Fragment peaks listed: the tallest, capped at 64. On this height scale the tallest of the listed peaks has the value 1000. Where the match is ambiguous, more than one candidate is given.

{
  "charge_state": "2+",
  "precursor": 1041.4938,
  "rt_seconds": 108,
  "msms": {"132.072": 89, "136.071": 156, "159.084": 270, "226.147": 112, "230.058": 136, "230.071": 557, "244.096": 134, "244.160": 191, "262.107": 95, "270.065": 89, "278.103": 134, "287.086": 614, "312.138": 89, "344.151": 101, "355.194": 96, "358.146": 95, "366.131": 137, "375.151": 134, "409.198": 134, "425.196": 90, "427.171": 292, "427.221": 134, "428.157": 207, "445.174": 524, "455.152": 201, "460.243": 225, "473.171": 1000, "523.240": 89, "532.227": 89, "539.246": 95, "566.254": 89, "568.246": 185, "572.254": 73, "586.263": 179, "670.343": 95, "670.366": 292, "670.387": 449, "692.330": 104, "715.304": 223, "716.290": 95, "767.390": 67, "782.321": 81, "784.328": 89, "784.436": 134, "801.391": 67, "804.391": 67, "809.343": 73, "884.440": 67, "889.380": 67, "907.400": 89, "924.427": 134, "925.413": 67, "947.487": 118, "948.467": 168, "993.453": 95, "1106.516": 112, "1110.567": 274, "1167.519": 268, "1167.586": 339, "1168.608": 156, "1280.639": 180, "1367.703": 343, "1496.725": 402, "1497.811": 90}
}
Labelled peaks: y3-18 = 355.194 | int. PLSE = 427.221 | y4 = 460.243 | b4 = 473.171 | b5-18 = 568.246 | b5 = 586.263 | y6 = 670.387 | b6 = 715.304 | y7-17 = 767.390 | b7-18 = 784.328 | y7 = 784.436 | y8 = 947.487 | y9 = 1110.567 | y10 = 1167.586 | y11 = 1280.639 | y12 = 1367.703 | y13 = 1496.725
Match: [+57.0215]-DGGWIESIGYYNPLSEPK - favoured
Measured neutral mass: 2080.973 Da

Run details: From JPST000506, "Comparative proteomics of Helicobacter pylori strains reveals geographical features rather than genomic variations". The sample: organism: Helicobacter pylori. Enzymatic digestion was performed using trypsin.